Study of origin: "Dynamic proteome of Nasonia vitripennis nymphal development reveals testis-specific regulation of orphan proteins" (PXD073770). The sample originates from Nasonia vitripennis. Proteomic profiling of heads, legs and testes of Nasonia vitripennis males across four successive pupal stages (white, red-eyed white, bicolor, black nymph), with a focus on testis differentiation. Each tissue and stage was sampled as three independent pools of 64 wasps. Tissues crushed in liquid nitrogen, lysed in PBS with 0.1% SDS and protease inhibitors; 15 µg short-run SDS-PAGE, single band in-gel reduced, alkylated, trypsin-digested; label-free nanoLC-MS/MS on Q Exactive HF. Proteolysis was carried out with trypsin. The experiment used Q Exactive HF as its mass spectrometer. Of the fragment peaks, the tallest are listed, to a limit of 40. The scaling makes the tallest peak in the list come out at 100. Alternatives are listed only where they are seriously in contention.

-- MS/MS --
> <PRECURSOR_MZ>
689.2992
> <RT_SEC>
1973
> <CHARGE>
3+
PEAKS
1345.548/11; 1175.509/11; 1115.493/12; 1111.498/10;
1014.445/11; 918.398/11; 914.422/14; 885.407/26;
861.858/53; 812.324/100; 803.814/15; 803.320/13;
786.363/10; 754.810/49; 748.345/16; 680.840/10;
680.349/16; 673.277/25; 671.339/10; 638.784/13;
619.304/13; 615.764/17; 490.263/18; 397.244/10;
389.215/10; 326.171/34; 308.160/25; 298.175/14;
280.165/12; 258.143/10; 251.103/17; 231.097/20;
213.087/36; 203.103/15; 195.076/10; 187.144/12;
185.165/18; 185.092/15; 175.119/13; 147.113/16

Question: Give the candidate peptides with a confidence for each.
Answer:
1. ETIVDYDDTEHEETNQK [99%]

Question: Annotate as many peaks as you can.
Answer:
147.113 → y1+
389.215 → y3+
490.263 → y4+
619.304 → y5+
748.345 → y6+
885.407 → y7+
1014.445 → y8+
1115.493 → y9+
615.764 → y10++
1345.548 → y11+
673.277 → y11++
754.810 → y12++
812.324 → y13++
861.858 → y14++
918.398 → y15++
231.097 → b2+
258.143 → y2-NH3+
803.320 → y13-H2O++
803.814 → y13-NH3++
213.087 → b2-H2O+
326.171 → b3-H2O+
203.103 → a2+